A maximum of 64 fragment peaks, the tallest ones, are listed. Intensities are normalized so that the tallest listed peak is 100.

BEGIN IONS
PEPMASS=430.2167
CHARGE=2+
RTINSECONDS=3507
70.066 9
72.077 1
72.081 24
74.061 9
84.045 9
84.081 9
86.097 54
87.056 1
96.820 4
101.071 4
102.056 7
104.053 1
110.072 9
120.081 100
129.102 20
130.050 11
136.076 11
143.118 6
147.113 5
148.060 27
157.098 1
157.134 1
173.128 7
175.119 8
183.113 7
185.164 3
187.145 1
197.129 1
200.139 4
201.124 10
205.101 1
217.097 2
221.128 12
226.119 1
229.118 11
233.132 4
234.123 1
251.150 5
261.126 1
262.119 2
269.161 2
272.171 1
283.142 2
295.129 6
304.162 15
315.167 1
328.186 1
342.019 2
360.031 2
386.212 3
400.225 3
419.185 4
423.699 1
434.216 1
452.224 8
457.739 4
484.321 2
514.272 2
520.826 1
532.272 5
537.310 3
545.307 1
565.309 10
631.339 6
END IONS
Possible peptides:
* LHSNLFE	85%
* something else	15%
Mods: none
Calculated mass: 858.4236 Da
Explained intensity: 51%
Bonds covered: 4 of 6
Order not shown by the fragments: L1-H2, S3-N4
Peak annotations: immonium F (120.081) | immonium L/I (86.097) | y1 (148.060) | y1-H2O (130.050) | b5 (565.309) | immonium H (110.072) | immonium E-H2O (84.045) | b4 (452.224) | immonium E (102.056) | y2 (295.129) | b2 (251.150) | a5 (537.310) | internal-SNL (315.167) | immonium N (87.056) | b4-H2O (434.216)
Looks chimeric with: LDVLDER (2+, m/z 430.23): y1 (175.119) | b2 (229.118) | y2 (304.162) | b3 (328.186) | y3 (419.185) | y4 (532.272) | y5 (631.339)

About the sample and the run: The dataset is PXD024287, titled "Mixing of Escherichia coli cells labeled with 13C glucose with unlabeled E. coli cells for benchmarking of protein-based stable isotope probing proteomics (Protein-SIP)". Sample: Escherichia coli. Recorded for this sample: strain: K-12; material: cell pellet; medium: M9 minimal medium with glucose. Digest: trypsin. For these measurements the instrument was Q Exactive Plus and fragmentation was done by HCD.